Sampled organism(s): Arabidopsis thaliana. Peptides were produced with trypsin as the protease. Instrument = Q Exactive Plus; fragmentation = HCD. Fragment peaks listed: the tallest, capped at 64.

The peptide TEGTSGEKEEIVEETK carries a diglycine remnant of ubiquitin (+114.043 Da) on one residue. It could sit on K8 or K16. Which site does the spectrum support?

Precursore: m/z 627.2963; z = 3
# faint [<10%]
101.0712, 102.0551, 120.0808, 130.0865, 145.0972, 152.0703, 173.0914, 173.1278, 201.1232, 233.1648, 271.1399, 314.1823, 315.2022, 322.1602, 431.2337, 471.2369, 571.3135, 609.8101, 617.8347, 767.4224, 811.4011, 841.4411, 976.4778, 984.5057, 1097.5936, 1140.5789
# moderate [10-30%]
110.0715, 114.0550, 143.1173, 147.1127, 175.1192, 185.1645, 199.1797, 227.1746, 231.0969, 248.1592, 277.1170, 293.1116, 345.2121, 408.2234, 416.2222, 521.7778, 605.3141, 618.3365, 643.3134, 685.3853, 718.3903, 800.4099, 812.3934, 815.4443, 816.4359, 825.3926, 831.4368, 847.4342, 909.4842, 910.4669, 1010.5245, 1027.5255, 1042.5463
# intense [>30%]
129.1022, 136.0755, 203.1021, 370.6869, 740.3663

The evidence from y(1) at 147.1127, y(5) at 605.3141 and y(6) at 718.3903 fits K8 and not K16. The site of modification is K8; the peptide is TEGTSGEK[+114.0429]EEIVEETK.

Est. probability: 99%
Peak identities: imm E at 102.0551 | y(1)-H2O at 129.1022 | y(1)-NH3 at 130.0865 | y(1) at 147.1127 | a(2) at 203.1021 | b(2) at 231.0969 | y(2) at 248.1592 | y(5) at 605.3141 | y(9)²⁺ at 609.8101 | y(6) at 718.3903 | y(14)²⁺ at 825.3926 | y(7) at 847.4342 | y(8) at 976.4778